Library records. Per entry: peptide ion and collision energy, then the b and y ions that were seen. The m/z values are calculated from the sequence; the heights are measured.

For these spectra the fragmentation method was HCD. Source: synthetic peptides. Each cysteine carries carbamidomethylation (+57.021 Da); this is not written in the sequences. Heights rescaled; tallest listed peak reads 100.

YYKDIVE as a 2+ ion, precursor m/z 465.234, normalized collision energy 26
148.060|100 = y1
247.129|17 = y2
327.134|8 = b2
391.708|3 = b6 2+
570.256|17 = b4
603.335|42 = y5
683.340|78 = b5
766.398|27 = y6
782.408|37 = b6

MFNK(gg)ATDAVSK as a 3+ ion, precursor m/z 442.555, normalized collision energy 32
147.113|29 = y1
234.145|100 = y2
279.116|29 = b2
318.152|3 = b4 2+
333.213|26 = y3
393.159|9 = b3
404.250|42 = y4
467.254|11 = y8 2+
519.277|54 = y5
524.275|4 = y9 2+
597.809|5 = y10 2+
620.325|74 = y6
635.297|6 = b4
691.362|60 = y7
706.334|4 = b5
933.500|10 = y8

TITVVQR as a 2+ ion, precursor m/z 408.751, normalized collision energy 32
175.119|19 = y1
215.139|13 = b2
303.178|5 = y2
316.187|1 = b3
402.246|17 = y3
501.314|13 = y4
602.362|100 = y5
715.446|2 = y6

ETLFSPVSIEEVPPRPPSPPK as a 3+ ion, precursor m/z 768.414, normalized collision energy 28
231.098|11 = b2
244.166|2 = y2
341.218|10 = y3
344.182|10 = b3
486.785|15 = y9 2+
491.250|3 = b4
536.319|2 = y10 2+
578.282|2 = b5
622.356|4 = y6
665.362|4 = y12 2+
721.904|2 = y13 2+
765.420|11 = y14 2+
814.954|3 = y15 2+
841.443|8 = b15 2+
863.480|43 = y16 2+
875.510|6 = y8
906.996|26 = y17 2+
972.562|100 = y9
980.531|14 = y18 2+
982.012|3 = b18 2+
1037.073|5 = y19 2+
1071.631|9 = y10
1200.674|6 = y11
1329.716|9 = y12
1442.800|2 = y13
1529.832|2 = y14

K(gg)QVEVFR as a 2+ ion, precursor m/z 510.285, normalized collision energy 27
175.119|11 = y1
322.187|20 = y2
371.204|24 = b2
421.256|17 = y3
470.272|20 = b3
550.298|44 = y4
599.315|6 = b4
649.367|100 = y5
698.383|7 = b5
777.425|25 = y6
845.452|4 = b6

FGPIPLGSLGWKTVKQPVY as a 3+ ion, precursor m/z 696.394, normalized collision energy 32
182.081|5 = y1
205.097|9 = b2
281.150|5 = y2
302.150|31 = b3
378.202|51 = y3
415.234|9 = b4
506.261|6 = y4
634.356|5 = y5
731.906|8 = y13 2+
733.424|4 = y6
788.448|4 = y14 2+
834.472|4 = y7
836.975|100 = y15 2+
893.517|4 = y16 2+
942.043|2 = y17 2+
962.567|3 = y8
970.554|3 = y18 2+
1205.668|3 = y10